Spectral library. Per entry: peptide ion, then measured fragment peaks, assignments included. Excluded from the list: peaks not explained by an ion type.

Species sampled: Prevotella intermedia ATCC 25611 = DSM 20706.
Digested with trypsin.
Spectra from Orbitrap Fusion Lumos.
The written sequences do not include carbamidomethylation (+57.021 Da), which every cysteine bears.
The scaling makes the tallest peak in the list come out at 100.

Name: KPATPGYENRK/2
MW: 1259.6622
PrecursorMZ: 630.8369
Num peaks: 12
129.102 15 y1-H2O
270.144 17 int(PAT)
380.229 19 b4-H2O
398.240 32 b4
557.784 17 b10²⁺
566.791 59 y10²⁺
621.833 24 precursor-H2O²⁺
622.331 25 precursor-NH3²⁺
863.436 100 y7
964.491 17 y8
1035.525 27 y9
1132.570 35 y10
Est. probability: 0.99

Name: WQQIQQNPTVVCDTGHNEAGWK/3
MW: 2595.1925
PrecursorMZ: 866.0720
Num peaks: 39
129.102 27 y1-H2O
147.113 12 y1
159.091 94 immonium W
181.097 12 int(PT-H2O)
199.108 13 int(PT)
214.155 14 int(QI-CO)
242.150 19 int(QI)
243.109 14 int(QN)
257.125 25 int(QQ)
298.119 65 b2-NH3
315.145 57 b2
370.208 15 int(QQI)
371.167 11 int(QQN)
390.214 23 y3
397.246 9 int(PTVV)
426.178 18 b3-NH3
443.204 35 b3
461.252 22 y4
498.271 9 int(QQIQ)
556.289 9 b4
590.293 9 y5
637.765 21 y11²⁺
687.301 16 y12²⁺
704.335 19 y6
736.832 9 y13²⁺
787.356 10 y14²⁺
835.884 43 y15²⁺
892.902 12 y16²⁺
898.412 20 y8
999.464 38 y9
1011.957 11 y18-H2O²⁺
1012.451 16 y18-NH3²⁺
1114.491 40 y10
1257.499 11 y11-NH3
1274.521 87 y11
1373.589 100 y12
1472.661 28 y13
1670.754 44 y15
1784.791 13 y16
Est. probability: 0.99